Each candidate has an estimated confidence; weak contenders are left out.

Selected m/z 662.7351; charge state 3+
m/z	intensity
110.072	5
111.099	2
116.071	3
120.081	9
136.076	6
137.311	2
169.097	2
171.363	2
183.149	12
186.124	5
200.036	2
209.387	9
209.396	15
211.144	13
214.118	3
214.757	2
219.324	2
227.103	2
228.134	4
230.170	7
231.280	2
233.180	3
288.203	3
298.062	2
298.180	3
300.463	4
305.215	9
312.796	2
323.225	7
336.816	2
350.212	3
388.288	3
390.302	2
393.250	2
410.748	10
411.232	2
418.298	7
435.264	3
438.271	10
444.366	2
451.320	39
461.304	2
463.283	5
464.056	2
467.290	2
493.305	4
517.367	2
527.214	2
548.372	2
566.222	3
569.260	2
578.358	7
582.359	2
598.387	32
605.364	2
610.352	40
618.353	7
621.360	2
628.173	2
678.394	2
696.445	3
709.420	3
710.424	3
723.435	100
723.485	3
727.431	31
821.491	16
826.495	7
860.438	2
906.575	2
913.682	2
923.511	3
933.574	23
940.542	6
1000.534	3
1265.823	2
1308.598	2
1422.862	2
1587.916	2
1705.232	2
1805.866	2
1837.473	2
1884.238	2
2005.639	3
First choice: (+304.21)-SAFLPLLNVEFK(+304.21), probability 0.99
Modified residues: a TMTpro tag on the N-terminus and a TMTpro tag on K12
Mass error: -0.6 ppm
Backbone bonds with an ion: 9 of 11
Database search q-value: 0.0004
Protein: DENN domain-containing protein 4C isoform X1 (DENND4C, A0A9F5MWF9)
Position in protein: 1577-1588
Residues whose order the peaks leave open: S1-A2, P5-L6
Fragment ions:
120.081	imm(F)
183.149	internal LP-CO
186.124	internal NV-CO
211.144	internal LP
214.118	internal NV
228.134	internal LN
305.215	intact tag
438.271	internal PLLN
451.320	y1
463.283	b2
582.359	a3
598.387	y2
610.352	b3
709.420	y3-H2O
723.435	b4
727.431	y3
826.495	y4
923.511	y5-NH3
933.574	b6
940.542	y5

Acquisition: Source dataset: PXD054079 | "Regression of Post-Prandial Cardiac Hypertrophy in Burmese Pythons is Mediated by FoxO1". The sample comes from Python bivittatus. Conditions of this sample: material: heart ventricle tissue; mixed: pooled feeding timepoints (TMT multiplex). Proteins were cut into peptides with trypsin. Tandem mass spectra were obtained on Q Exactive HF-X. Fragments with a clear isotope pattern were recalculated as singly charged ions.